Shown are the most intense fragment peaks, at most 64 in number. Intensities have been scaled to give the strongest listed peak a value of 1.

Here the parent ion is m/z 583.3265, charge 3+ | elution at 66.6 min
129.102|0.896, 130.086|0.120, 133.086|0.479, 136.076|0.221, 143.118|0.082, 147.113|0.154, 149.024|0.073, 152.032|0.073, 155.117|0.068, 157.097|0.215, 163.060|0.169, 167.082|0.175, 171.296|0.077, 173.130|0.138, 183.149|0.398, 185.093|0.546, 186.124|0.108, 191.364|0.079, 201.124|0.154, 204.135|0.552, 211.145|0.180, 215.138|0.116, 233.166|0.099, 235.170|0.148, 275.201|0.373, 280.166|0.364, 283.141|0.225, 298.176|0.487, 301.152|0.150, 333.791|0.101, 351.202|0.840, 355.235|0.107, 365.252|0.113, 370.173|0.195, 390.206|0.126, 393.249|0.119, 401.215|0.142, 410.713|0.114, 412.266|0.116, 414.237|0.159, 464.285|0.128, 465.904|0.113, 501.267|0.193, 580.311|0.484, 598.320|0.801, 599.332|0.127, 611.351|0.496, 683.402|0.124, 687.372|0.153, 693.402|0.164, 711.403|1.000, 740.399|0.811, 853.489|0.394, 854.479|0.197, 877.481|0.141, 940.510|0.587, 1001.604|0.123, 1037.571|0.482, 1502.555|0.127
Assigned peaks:
mz,ion
129.102,y1-H2O+
130.086,y1-NH3+
147.113,y1+
157.097,int(PS-CO)
167.082,int(PS-H2O)
173.130,int(IS-CO)
183.149,int(PI-CO)
185.093,int(PS)
186.124,y2-H2O+
201.124,int(IS)
204.135,y2+
211.145,int(PI)
280.166,int(PIS-H2O)
283.141,b3-H2O+
298.176,int(PIS)
301.152,b3+
351.202,y3+
464.285,y4+
580.311,b6-H2O+
598.320,b6+
611.351,y5+
687.372,int(PSIEFL)
693.402,b7-H2O+
711.403,b7+
740.399,y6+
853.489,y7+
877.481,b9-H2O+
940.510,y8+
1037.571,y9+
Suggested sequence: DGKPISLPSIEFLFGK (confidence 0.99)
Modifications: none
Molecular formula: C83H130N18O23
Calculated mass: 1746.9556 Da
Precursor error: +1.2 ppm
Share of listed intensity explained: 72%
Cleavages seen: 11 of 15
Order not shown by the fragments: D1-K3, P4-S6

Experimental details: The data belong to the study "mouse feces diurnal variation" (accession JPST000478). The study examines diurnal variation of the mouse fecal metaproteome. Feces were collected at several time points of the day (T1–T3) on several days (D1–D3), apparently from several mice, and analysed by shotgun proteomics. Recorded for this sample: organism: Mus musculus; material: feces. Proteins were digested with trypsin. The instrument used was Q Exactive.